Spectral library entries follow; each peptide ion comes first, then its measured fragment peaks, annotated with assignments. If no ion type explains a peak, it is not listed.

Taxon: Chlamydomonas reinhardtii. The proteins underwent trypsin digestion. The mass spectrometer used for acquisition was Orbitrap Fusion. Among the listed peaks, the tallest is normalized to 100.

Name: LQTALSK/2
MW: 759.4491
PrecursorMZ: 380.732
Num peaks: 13
129.102 34 y1-H2O
130.086 12 y1-NH3
147.113 30 y1
201.123 16 y4-NH3(2+)
216.134 23 y2-H2O
225.123 18 b2-NH3
234.145 53 y2
242.149 30 b2
347.229 23 y3
418.265 22 y4
519.313 100 y5
630.346 37 y6-NH3
647.372 19 y6
P(correct): 99%

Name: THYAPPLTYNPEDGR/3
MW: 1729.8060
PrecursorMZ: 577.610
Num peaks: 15
136.076 59 immonium Y
158.093 16 y1-NH3
232.140 24 y2
239.113 17 b2
287.135 25 y5(2+)
334.164 17 b6(2+)
372.167 21 internal HYA
473.213 27 b4
570.266 21 b5
573.262 100 y5
687.306 45 y6
780.404 30 b7
850.367 22 y7
863.441 23 b8-H2O
881.452 29 b8
P(correct): 99%

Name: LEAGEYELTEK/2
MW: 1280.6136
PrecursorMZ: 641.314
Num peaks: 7
215.139 90 a2
243.134 88 b2
377.203 24 y3
490.284 14 y4
619.330 15 y5
968.457 39 y8
1039.494 100 y9
P(correct): 99%

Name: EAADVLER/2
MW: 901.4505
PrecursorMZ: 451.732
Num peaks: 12
173.092 23 a2
175.119 49 y1
183.076 24 b2-H2O
254.113 15 b3-H2O
304.161 49 y2
369.140 35 b4-H2O
417.245 89 y3
468.210 12 b5-H2O
516.314 66 y4
631.341 100 y5
702.378 64 y6
773.417 14 y7
P(correct): 99%

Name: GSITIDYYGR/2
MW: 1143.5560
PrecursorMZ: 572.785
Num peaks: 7
240.134 21 b3-H2O
258.144 17 b3
341.182 34 b4-H2O
558.267 44 y4
673.293 88 y5
786.379 62 y6
887.425 100 y7
P(correct): 99%